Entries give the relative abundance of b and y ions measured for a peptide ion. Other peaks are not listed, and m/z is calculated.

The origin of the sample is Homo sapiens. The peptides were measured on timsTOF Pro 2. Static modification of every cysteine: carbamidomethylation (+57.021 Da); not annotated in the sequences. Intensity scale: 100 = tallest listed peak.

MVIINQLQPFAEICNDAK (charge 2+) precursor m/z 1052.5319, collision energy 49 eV
-----
344.200 [73.5%] b3+
457.284 [100.0%] b4+
571.327 [52.1%] b5+
607.250 [72.7%] y5+
699.386 [33.9%] b6+
720.334 [50.4%] y6+
812.470 [75.2%] b7+
849.377 [31.4%] y7+
940.528 [95.8%] b8+
1164.535 [80.2%] y10+
1292.594 [56.2%] y11+
1533.737 [69.4%] y13+
-----

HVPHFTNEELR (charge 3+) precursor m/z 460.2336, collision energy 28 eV
-----
288.203 [61.2%] y2+
360.185 [48.7%] b6++
417.206 [42.3%] b7++
417.246 [10.5%] y3+
471.246 [42.8%] b4+
523.257 [47.2%] y8++
546.288 [28.3%] y4+
571.783 [44.0%] y9++
660.331 [100.0%] y5+
761.379 [91.0%] y6+
833.405 [21.0%] b7+
908.447 [49.9%] y7+
962.448 [36.5%] b8+
1142.559 [7.0%] y9+
-----

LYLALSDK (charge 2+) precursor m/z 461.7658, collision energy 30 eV
-----
349.172 [44.3%] y3+
462.256 [22.9%] y4+
533.293 [59.4%] y5+
646.377 [100.0%] y6+
809.440 [42.2%] y7+
-----

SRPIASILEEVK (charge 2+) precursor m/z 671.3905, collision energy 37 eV
-----
504.266 [46.6%] y4+
525.314 [35.9%] b5+
612.346 [33.3%] b6+
617.350 [25.6%] y5+
725.430 [100.0%] b7+
817.467 [21.4%] y7+
838.515 [89.3%] b8+
888.504 [31.2%] y8+
967.557 [22.2%] b9+
1096.600 [26.5%] b10+
1098.641 [30.8%] y10+
1195.668 [40.2%] b11+
-----

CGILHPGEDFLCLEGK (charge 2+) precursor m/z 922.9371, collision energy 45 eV
-----
446.261 [100.0%] y4+
581.286 [54.1%] b5+
606.292 [41.1%] y5+
678.339 [44.9%] b6+
735.361 [30.3%] b7+
979.430 [41.6%] b9+
1126.499 [11.4%] b10+
1167.535 [45.4%] y10+
1264.588 [27.0%] y11+
-----

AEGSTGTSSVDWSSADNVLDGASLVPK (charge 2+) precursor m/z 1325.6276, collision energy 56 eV
-----
343.234 [100.0%] y3+
604.257 [79.2%] b7+
671.409 [43.1%] y7+
877.390 [80.8%] b10+
899.520 [33.8%] y9+
992.417 [61.5%] b11+
1178.496 [73.8%] b12+
-----

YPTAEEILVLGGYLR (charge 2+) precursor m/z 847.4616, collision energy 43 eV
-----
362.171 [61.0%] b3+
433.208 [32.4%] b4+
508.288 [43.4%] y4+
562.251 [69.2%] b5+
565.309 [100.0%] y5+
678.393 [51.7%] y6+
691.293 [55.5%] b6+
777.462 [76.4%] y7+
804.377 [37.9%] b7+
890.546 [32.4%] y8+
917.461 [48.3%] b8+
1003.630 [25.3%] y9+
1016.530 [19.2%] b9+
1129.614 [48.9%] b10+
1132.672 [35.2%] y10+
1261.715 [83.0%] y11+
1332.752 [33.0%] y12+
1433.800 [21.4%] y13+
-----